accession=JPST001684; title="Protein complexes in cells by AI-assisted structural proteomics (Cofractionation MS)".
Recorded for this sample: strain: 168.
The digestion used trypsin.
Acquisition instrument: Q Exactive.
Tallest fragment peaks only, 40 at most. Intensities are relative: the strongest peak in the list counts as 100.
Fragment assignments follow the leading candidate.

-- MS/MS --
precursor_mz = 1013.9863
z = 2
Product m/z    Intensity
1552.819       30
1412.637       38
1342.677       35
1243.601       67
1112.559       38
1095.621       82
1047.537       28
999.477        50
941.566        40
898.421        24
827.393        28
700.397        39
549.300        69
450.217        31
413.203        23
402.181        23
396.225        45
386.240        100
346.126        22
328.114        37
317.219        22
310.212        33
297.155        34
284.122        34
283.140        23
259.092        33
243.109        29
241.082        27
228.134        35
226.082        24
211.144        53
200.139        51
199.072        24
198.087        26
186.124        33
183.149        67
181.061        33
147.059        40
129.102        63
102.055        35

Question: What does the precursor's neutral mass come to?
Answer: Taking the proton mass 1.00728 off the m/z and then multiplying by 2 gives 2025.958 Da.

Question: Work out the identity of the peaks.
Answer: 386.240 -> y4, 549.300 -> y5, 1243.601 -> y11, 129.102 -> y1-H2O, 200.139 -> y2-H2O, 999.477 -> y9, 1112.559 -> y10, 328.114 -> b3-H2O, 102.055 -> a1, 1342.677 -> y12, 310.212 -> int PIV, 1552.819 -> y14, 827.393 -> y7, 199.072 -> b2-H2O, 898.421 -> y8, 346.126 -> b3

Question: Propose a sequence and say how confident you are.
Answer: ESEEPIVMLTAYDYPAAK
ID confidence: 99%

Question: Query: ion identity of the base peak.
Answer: The peak at m/z 386.240 is y4: the last 4 residues (PAAK), charge 1+.

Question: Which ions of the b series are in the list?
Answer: b3.